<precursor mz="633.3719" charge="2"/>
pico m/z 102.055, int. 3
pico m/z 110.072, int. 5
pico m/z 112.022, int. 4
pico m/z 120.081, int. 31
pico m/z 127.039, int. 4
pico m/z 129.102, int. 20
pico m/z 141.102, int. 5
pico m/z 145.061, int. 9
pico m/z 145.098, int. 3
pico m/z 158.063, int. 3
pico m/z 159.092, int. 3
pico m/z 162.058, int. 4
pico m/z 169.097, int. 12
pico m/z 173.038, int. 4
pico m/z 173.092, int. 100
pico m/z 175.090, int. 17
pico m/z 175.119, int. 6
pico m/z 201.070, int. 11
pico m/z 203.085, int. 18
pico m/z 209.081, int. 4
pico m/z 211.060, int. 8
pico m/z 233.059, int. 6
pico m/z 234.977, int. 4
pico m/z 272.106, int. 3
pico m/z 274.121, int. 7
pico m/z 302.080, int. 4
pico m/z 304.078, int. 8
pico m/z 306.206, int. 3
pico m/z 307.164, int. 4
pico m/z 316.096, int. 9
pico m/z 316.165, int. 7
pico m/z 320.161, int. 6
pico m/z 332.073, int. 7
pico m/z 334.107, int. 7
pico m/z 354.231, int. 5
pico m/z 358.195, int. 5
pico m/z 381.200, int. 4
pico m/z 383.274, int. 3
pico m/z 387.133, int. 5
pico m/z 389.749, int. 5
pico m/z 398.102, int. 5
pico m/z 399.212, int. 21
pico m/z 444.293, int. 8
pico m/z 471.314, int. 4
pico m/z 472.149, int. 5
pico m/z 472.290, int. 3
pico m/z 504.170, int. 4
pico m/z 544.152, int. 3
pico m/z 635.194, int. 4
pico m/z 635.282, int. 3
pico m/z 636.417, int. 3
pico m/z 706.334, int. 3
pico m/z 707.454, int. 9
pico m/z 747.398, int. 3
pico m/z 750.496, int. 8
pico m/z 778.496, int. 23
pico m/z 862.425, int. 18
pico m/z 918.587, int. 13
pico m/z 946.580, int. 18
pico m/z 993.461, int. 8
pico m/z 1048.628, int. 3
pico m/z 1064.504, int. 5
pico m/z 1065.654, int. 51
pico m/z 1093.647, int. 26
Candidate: RLIPGVAAPAFPG
Confidence: confident
Modified residues: none
Elemental formula: C60H96N16O14
Precursor mass error: +0.0 ppm
Share of listed intensity explained: 49%
Specificity: one end was not made by the enzyme
Explained peaks: 120.08: imm F; 173.09: y2; 316.17: int. PAF; 320.16: y3; 354.23: b7++; 383.27: b3; 389.75: b8++; 636.42: b6; 707.45: b7; 750.50: a8; 778.50: b8; 918.59: a10; 946.58: b10; 1065.65: a11; 1093.65: b11

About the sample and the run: Source organism: Arabidopsis thaliana. The sample: strain: Col-0; material: leaf (rosette); genotype: wild type; time: 6 weeks; extract: TCA/acetone extract, SCX peptide enrichment. Proteins were digested with trypsin. Which instrument? Q Exactive HF-X.